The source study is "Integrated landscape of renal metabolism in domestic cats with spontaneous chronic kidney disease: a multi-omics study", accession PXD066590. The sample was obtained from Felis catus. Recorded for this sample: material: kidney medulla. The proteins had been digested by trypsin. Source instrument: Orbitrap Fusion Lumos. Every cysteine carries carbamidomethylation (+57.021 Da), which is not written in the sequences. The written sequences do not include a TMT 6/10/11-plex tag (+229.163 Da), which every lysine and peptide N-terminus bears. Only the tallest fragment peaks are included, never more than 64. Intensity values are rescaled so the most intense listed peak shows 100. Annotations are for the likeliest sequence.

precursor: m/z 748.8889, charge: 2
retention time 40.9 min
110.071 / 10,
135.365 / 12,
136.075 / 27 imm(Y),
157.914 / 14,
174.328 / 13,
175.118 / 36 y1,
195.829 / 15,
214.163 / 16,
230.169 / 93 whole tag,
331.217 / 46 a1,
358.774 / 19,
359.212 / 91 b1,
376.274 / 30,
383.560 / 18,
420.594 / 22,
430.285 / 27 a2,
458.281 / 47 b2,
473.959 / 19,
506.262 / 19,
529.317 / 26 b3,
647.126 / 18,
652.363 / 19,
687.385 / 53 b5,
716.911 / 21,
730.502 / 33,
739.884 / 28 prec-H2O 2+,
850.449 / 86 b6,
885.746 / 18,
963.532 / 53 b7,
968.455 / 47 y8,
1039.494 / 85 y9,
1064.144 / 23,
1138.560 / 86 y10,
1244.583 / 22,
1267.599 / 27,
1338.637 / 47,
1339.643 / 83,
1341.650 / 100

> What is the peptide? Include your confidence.
EVAGTYLCQAR, probability 0.99

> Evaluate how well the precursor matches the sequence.
We calculate m/z 748.8901, so the error is -1.6 ppm.

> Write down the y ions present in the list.
y1, y8, y9 and y10.